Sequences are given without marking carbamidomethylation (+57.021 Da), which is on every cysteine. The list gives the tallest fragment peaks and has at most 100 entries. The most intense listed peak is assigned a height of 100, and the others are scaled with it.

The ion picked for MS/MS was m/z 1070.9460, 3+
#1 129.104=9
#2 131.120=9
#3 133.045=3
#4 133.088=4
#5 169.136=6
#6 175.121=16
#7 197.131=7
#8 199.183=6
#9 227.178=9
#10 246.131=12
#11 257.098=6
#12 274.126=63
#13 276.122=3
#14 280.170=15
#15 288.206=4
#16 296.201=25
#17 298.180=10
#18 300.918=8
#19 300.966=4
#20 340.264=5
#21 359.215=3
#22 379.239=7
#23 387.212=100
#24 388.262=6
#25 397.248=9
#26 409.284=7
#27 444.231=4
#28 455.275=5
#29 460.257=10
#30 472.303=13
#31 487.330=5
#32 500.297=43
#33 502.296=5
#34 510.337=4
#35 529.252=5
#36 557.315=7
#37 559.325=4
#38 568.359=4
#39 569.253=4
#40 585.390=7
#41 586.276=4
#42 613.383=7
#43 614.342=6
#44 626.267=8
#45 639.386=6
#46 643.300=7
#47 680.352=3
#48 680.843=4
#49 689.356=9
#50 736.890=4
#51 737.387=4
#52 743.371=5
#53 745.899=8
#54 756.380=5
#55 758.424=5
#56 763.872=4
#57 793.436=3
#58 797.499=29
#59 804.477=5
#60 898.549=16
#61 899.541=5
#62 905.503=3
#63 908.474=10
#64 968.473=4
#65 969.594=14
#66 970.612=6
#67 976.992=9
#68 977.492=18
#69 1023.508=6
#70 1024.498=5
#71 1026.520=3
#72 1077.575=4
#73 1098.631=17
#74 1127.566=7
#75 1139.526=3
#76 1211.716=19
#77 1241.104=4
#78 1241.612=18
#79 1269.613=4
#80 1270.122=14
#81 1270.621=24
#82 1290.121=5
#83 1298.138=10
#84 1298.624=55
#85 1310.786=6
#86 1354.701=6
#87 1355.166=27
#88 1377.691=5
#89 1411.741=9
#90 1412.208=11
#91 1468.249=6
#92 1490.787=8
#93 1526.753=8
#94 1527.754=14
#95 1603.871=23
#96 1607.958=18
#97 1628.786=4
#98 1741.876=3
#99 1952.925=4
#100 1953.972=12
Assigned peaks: y3 = 388.262; y4 = 487.330; y7 = 797.499; y8 = 898.549; y9 = 969.594; y10 = 1098.631; y11 = 1211.716; y12 = 1310.786; y15 = 1607.958; y15 2+ = 804.477; b8 = 905.503; b13 = 1377.691; b13 2+ = 689.356; b14 = 1490.787; b14 2+ = 745.899; b15 = 1603.871; y1-H2O = 129.104; b13-H2O 2+ = 680.352; b13-NH3 2+ = 680.843; b14-H2O 2+ = 736.890; b14-NH3 2+ = 737.387; b15-H2O 2+ = 793.436
Assignment: KVGMTQIFTANGELIPVTVIEATPNVVLQK - strong
PTMs: none
Elemental formula: C145H244N36O43S
Bond coverage: 12 of 29
Protein match: Large ribosomal subunit protein uL3 (rplC, A0A1D2JVA2)
Residues: 9-38
Species: Brochothrix thermosphacta

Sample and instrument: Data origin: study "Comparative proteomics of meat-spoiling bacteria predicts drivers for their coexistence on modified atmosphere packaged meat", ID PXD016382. Conditions of this sample: material: bacterial cells; medium: meat simulation medium; time: exponential growth phase. Digestion enzyme: trypsin. Instrument: Q Exactive HF-X (fragmentation by HCD).